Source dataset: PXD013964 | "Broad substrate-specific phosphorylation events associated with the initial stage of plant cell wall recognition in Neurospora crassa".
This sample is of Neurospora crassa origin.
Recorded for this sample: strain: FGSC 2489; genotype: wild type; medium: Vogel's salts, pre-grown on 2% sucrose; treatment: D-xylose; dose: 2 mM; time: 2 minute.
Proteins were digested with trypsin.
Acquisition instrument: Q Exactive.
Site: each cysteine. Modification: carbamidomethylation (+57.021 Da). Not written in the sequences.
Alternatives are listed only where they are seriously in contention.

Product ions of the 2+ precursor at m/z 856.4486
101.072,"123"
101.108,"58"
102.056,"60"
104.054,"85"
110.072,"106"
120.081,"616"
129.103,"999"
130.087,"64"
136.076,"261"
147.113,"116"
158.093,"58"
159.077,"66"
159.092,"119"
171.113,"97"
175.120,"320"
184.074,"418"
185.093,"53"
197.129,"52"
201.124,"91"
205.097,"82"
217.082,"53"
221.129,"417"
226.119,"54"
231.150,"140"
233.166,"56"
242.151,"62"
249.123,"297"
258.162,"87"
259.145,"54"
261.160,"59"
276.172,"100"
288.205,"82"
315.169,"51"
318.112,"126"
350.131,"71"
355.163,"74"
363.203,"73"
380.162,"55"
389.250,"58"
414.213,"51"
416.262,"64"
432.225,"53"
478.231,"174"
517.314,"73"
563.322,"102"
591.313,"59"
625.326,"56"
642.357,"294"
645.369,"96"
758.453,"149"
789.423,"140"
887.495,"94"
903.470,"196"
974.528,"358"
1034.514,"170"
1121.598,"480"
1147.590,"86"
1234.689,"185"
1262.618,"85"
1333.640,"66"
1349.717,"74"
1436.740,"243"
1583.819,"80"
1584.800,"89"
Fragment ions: 101.072 is immonium Q | 101.108 is a1 | 102.056 is immonium E | 120.081 is immonium F | 158.093 is y1-NH3 | 175.120 is y1 | 258.162 is b2-H2O | 259.145 is b2-NH3 | 276.172 is b2 | 288.205 is y2 | 363.203 is b3 | 389.250 is y3 | 478.231 is b4 | 517.314 is y4 | 563.322 is a5 | 591.313 is b5 | 645.369 is y5 | 758.453 is y6 | 887.495 is y7 | 974.528 is y8 | 1121.598 is y9 | 1234.689 is y10 | 1349.717 is y11 | 1436.740 is y12 | 1583.819 is y13
Likeliest peptide: KFSDIFSELQQTLR 0.90
Chemical formula: C77H122N20O24; Precursor error: -6.7 ppm; Matched intensity: 41%; Observed mass: 1710.883 Da